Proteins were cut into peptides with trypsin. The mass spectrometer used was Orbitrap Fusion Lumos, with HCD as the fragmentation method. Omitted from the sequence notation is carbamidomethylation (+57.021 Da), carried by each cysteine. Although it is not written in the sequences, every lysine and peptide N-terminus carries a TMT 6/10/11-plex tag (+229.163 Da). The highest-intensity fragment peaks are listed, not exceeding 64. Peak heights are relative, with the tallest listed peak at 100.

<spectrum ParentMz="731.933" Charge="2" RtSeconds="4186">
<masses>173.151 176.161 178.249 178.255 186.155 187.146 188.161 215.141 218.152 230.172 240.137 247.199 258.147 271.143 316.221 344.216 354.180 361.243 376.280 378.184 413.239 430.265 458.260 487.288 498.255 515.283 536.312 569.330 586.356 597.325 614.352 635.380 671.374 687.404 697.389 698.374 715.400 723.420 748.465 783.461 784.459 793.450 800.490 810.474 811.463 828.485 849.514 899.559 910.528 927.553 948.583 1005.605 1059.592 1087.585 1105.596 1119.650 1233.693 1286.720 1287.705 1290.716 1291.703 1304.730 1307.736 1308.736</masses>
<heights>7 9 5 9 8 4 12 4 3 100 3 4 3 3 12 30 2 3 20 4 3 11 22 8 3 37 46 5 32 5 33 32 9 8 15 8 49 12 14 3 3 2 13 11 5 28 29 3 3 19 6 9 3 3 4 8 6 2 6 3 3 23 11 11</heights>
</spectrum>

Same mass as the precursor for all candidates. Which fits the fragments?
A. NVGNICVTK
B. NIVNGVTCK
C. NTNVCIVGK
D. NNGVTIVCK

Which one? D, NNGVTIVCK. Compare the matched b and y ions: 6 for A, 7 for B, 4 for C and 16 for D.

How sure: high
Explained peaks: 230.172 (intact tag); 715.400 (b5); 536.312 (y2); 515.283 (b3); 614.352 (b4); 635.380 (y3); 586.356 (a4); 344.216 (b1); 849.514 (y5); 828.485 (b6); 458.260 (b2); 376.280 (y1); 927.553 (b7); 697.389 (b5-H2O); 748.465 (y4); 800.490 (a6); 316.221 (a1); 723.420 (prec-NH3^2+); 430.265 (a2); 810.474 (b6-H2O); 1005.605 (y7); 487.288 (a3); 1119.650 (y8); 698.374 (b5-NH3); 687.404 (a5); 948.583 (y6); 811.463 (b6-NH3); 597.325 (b4-NH3); 215.141 (internal-TI); 187.146 (internal-TI-CO); 899.559 (a7); 271.143 (internal-NGV); 1059.592 (a8); 258.147 (internal-GVT); 1087.585 (b8); 910.528 (b7-NH3); 240.137 (internal-GVT-H2O); 498.255 (b3-NH3)